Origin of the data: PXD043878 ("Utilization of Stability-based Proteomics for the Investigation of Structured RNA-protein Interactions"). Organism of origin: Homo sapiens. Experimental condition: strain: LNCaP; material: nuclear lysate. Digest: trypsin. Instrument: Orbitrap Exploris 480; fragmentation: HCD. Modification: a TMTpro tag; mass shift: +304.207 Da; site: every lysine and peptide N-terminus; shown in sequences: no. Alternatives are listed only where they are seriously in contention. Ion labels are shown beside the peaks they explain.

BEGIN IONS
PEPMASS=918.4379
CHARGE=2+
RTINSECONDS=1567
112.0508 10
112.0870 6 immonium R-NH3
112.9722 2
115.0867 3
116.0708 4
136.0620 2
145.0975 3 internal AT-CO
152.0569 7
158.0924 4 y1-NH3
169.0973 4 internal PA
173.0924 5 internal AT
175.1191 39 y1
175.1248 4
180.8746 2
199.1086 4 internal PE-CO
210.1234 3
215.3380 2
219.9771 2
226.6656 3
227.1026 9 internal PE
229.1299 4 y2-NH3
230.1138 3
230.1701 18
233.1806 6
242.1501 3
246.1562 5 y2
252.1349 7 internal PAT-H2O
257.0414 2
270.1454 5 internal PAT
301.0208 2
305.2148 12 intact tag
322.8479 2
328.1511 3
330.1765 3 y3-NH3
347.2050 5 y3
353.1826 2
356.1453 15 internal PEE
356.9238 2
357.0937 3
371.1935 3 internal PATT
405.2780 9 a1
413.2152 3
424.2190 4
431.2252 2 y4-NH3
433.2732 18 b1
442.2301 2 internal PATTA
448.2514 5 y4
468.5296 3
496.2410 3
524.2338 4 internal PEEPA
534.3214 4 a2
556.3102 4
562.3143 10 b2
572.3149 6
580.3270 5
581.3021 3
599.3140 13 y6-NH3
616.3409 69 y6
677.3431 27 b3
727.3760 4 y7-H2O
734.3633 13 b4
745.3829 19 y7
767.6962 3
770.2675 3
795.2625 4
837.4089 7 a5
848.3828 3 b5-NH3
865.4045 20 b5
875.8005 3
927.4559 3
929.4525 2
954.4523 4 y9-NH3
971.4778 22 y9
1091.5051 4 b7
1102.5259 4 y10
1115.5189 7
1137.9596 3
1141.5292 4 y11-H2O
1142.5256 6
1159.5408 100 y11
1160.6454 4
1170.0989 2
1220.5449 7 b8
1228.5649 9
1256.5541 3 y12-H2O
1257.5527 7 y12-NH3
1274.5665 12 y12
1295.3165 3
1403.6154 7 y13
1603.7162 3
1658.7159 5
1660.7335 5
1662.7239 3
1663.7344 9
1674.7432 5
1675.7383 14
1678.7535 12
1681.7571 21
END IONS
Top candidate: QEN[+0.9840]GMPEEPATTAR [0.99]
Calculated mass: 1834.8692 Da | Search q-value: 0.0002 | Protein: Serine/threonine-protein kinase PAK 4 (PAK4, O96013) | Protein positions: 113-126 | Protein's organism: Homo sapiens | Residues the ladder does not order: P6-E7, P9-A10